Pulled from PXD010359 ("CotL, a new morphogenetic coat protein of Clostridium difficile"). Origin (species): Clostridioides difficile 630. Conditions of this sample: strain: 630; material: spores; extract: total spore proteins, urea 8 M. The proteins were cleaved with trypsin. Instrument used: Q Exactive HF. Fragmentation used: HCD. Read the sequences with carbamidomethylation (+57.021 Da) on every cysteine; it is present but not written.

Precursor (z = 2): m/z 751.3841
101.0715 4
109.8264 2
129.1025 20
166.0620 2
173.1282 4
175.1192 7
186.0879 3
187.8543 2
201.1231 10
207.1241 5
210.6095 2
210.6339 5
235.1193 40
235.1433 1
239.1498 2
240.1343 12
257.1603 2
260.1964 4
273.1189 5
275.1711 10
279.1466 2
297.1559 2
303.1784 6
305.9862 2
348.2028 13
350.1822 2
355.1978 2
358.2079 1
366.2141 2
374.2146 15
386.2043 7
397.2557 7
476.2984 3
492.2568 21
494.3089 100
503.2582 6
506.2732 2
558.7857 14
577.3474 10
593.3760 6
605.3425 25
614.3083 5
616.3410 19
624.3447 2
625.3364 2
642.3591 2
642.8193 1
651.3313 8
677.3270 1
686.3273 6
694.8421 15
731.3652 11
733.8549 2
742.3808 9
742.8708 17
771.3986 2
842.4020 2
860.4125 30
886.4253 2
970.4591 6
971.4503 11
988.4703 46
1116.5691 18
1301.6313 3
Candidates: {"LSGQKQEDLEAGAR": "99%"}
Elemental formula: C61H104N20O24; Matched intensity: 51%; Backbone bonds with an ion: 11 of 13; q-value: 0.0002; From protein: Cysteine--tRNA ligase (cysS, Q18CD5); Position in protein: 153-166; Taxon: Clostridioides difficile; Order taken from the database: G3-Q4, G12-A13
Peak assignments:
- 175.1192: y1+
- 303.1784: y3+
- 374.2146: y4+
- 503.2582: y5+
- 616.3410: y6+
- 731.3652: y7+
- 860.4125: y8+
- 988.4703: y9+
- 1116.5691: y10+
- 558.7857: y10++
- 1301.6313: y12+
- 651.3313: y12++
- 694.8421: y13++
- 201.1231: b2+
- 386.2043: b4+
- 642.3591: b6+
- 771.3986: b7+
- 886.4253: b8+
- 842.4020: y8-H2O+
- 970.4591: y9-H2O+
- 971.4503: y9-NH3+
- 614.3083: y11-NH3++
- 642.8193: y12-NH3++
- 686.3273: y13-NH3++
- 240.1343: b3-H2O+
- 624.3447: b6-H2O+
- 625.3364: b6-NH3+
- 173.1282: a2+
- 358.2079: a4+
- 742.3808: precursor-H2O++
- 742.8708: precursor-NH3++
- 186.0879: GQ internal
- 257.1603: QK internal
- 273.1189: SGQ internal
- 101.0715: imm(Q)